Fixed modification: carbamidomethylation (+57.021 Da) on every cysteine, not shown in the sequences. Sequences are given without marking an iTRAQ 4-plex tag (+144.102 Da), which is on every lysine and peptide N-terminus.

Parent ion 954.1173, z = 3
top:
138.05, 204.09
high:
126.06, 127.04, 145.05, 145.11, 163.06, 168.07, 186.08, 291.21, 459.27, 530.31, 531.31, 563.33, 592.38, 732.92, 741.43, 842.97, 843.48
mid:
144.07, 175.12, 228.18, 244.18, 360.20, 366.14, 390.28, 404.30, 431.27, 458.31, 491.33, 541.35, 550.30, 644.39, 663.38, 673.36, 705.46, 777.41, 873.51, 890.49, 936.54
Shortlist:
- VFGSQN(+1378.48)LTTVK 0.90
Molecular formula: C113[13C]6H198N18[15N]2O59
Calculated monoisotopic mass: 2859.3250 Da
Intensity explained: 58%
Bonds covered: 6 of 10
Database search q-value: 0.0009
Precursor neutral mass: 2859.330 Da
Peak assignments:
m/z 138.05: HexNAc fragment
m/z 144.07: HexNAc fragment
m/z 145.11: intact tag
m/z 168.07: HexNAc-2H2O
m/z 186.08: HexNAc-H2O
m/z 204.09: HexNAc
m/z 244.18: b1
m/z 291.21: y1
m/z 366.14: HexHexNAc
m/z 390.28: y2
m/z 491.33: y3
m/z 592.38: y4
m/z 705.46: y5
m/z 741.43: Y0^2
m/z 777.41: b6
m/z 842.97: Y1^2
m/z 843.48: Y1^2+i
m/z 890.49: b7

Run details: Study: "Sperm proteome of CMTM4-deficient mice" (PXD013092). In terms of species, the sample is from Mus musculus. Sample conditions: material: sperm; itraq mix: Cmtm4 knockout and wild type. Digested with trypsin. Spectra from Q Exactive.